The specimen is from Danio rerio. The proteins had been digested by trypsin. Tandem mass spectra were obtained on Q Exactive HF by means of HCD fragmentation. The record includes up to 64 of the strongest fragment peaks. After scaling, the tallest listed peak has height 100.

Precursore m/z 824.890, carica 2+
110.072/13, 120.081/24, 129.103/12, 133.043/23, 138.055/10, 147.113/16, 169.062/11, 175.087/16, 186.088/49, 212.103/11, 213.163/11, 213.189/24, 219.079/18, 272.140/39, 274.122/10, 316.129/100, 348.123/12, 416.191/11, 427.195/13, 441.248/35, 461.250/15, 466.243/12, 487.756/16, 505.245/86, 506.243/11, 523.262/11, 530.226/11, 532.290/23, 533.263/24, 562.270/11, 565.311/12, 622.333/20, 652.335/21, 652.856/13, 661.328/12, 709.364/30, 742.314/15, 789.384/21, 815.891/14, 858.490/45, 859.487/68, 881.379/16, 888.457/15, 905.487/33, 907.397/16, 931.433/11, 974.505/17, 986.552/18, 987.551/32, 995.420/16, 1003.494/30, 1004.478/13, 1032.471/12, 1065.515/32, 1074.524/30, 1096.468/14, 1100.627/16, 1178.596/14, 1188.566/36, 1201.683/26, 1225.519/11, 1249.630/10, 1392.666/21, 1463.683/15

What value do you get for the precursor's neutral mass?
The expression (m/z − 1.00728) × 2 evaluates to 1647.765 Da.

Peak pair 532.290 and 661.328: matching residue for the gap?
Subtraction gives 129.038, which matches the residue mass of glutamate (E) (129.043).

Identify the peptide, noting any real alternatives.
GQAGFNADVQEAWQK
Match confidence: high

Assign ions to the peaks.
120.081 → imm. F
129.103 → y1-H2O
147.113 → y1
169.062 → b2-NH3
186.088 → b2
461.250 → y3
532.290 → y4
661.328 → y5
789.384 → y6
815.891 → precursor-H2O(2+)
888.457 → y7
1003.494 → y8
1074.524 → y9
1188.566 → y10
1392.666 → y12
1463.683 → y13

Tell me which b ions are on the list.
b2.

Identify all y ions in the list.
y1, y3, y4, y5, y6, y7, y8, y9, y10, y12 and y13.

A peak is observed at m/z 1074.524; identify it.
The peak at m/z 1074.524 is assigned to y9, which represents the last 9 residues (ADVQEAWQK), charge 1+.

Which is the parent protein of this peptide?
Hemoglobin subunit beta-1 (ba1, Q90486), residues 120 to 134.